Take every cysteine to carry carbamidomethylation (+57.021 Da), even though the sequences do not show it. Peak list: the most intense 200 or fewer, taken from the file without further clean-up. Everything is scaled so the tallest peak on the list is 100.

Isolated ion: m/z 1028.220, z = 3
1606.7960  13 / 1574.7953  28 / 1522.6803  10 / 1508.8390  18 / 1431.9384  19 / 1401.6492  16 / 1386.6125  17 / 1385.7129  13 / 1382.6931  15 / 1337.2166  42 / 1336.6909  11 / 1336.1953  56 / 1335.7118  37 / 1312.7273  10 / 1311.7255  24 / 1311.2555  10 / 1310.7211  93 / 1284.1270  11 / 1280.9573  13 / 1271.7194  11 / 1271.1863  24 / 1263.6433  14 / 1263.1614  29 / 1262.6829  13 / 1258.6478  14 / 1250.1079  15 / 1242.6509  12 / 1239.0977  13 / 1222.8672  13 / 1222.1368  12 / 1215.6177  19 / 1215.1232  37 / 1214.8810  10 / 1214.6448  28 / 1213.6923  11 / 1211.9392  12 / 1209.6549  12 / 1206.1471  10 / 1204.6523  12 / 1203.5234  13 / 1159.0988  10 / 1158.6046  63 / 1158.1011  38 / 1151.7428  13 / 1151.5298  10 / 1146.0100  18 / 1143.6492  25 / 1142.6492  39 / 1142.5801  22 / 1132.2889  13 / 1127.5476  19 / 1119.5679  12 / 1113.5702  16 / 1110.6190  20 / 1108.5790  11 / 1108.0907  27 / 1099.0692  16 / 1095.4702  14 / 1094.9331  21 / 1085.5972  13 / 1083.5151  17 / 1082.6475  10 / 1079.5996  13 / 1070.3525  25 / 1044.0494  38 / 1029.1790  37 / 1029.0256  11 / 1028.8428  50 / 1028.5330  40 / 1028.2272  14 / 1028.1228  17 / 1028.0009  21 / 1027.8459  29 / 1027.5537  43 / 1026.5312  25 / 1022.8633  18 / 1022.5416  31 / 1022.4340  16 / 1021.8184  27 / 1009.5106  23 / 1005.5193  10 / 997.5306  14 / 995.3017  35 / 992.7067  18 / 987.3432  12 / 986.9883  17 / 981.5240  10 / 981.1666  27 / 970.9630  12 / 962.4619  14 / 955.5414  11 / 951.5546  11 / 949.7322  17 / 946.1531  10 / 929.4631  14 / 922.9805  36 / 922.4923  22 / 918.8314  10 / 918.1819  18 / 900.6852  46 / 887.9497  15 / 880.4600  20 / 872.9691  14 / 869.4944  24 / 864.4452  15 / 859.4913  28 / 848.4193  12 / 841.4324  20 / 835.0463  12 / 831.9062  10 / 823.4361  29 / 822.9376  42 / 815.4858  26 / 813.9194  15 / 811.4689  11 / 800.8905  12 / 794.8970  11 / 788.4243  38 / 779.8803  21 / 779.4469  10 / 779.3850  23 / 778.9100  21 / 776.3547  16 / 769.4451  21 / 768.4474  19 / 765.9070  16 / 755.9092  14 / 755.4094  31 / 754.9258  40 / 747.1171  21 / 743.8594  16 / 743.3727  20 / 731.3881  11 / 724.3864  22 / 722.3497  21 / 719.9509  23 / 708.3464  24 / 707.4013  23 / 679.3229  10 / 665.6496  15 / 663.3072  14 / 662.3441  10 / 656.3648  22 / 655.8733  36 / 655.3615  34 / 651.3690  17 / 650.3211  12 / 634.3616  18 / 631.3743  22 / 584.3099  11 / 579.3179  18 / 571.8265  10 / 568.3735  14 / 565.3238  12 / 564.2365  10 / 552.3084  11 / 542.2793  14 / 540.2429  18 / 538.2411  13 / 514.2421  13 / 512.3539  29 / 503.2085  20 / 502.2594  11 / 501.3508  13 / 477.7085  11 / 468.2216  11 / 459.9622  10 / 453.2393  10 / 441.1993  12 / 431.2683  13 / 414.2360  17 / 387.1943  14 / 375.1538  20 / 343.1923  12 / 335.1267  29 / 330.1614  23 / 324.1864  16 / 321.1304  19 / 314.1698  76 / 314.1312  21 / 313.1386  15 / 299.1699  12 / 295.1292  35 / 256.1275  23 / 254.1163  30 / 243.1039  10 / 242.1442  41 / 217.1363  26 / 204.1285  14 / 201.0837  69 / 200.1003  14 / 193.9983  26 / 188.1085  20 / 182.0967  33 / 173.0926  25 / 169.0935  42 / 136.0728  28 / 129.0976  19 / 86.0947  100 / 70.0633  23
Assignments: no assignments
Matches: no confident match

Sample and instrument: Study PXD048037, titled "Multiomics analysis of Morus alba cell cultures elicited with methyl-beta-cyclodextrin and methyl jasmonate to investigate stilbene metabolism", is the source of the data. Source organism: Morus alba. Proteolysis: trypsin. These are CID spectra acquired on 6550 iFunnel Q-TOF LC/MS.